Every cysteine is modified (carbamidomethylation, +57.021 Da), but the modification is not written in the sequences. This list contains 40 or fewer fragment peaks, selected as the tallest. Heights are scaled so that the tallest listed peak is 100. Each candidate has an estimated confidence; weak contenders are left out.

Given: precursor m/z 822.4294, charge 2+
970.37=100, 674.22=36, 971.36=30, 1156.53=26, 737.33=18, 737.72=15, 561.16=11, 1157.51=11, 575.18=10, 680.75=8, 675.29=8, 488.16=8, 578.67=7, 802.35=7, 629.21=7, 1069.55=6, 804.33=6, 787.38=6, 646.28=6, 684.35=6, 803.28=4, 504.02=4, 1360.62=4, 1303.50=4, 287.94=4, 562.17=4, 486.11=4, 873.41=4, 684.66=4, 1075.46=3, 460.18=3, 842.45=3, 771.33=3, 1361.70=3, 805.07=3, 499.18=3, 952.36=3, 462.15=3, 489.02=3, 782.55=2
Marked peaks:
y2 287.94
a5 460.18
b5 488.16
b5 13C 489.02
y5 575.18
y11^2 578.67
a6 646.28
y6 or b6 674.22
y13^2 680.75
y14^2 737.33
b7 771.33
y8 802.35
y8 13C 803.28
b8 842.45
y9 873.41
y10 970.37
y10 13C 971.36
b11 1069.55
y11 1156.53
y11 13C 1157.51
y12 1303.50
y13 1360.62
y13 13C 1361.70
Best match: AVIGFWPAGAVGDDIR
P(correct): 99%
Chemical formula: C76H114N20O21 | Calculated monoisotopic mass: 1642.8467 Da | Error: -1.5 ppm | Share of listed intensity explained: 77% | Observed mass: 1642.844 Da | Order not fixed by the main ion series: A1-V2, G9-V11, G12-D14, I15-R16

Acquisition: Source organism: Rhizobium cf. leguminosarum. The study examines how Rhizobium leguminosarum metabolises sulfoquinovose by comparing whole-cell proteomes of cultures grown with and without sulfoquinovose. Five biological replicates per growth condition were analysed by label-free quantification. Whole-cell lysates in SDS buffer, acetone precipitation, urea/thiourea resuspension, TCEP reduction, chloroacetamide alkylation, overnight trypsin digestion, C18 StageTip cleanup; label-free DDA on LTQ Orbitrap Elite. Sample details: material: whole cell lysate; treatment: sulfoquinovose. The protease used was trypsin. Instrument: LTQ Orbitrap Elite; fragmentation: CID. Fragment tolerance: 0.5 m/z.